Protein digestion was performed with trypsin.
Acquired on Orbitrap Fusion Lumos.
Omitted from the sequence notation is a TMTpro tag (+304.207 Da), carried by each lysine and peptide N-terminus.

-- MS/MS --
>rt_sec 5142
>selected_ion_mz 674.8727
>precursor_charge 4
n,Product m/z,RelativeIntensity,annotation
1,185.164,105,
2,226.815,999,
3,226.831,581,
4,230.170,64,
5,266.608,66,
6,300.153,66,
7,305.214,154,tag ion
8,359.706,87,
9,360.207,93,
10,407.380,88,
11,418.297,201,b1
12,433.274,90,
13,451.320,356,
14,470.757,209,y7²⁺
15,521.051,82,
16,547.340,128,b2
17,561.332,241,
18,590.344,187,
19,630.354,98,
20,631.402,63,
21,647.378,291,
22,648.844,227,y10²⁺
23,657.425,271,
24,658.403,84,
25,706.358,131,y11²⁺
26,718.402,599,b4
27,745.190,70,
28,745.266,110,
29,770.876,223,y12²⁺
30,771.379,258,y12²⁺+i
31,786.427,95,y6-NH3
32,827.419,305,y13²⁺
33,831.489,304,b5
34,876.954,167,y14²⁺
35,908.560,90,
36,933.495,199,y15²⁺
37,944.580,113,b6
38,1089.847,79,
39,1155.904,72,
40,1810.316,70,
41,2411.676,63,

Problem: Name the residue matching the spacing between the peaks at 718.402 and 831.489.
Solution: With a residue mass of 113.084, leucine or isoleucine (L/I) matches the gap of 113.087.

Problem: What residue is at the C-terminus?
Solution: Arginine, written R.

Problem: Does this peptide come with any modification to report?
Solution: No, none to report.

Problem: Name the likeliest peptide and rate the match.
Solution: IENGILVLEDINEHPFRVER
Match confidence: 99%

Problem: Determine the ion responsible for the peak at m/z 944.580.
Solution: Ion b6 is the peak at m/z 944.580: the first 6 residues (IENGIL), charge 1+.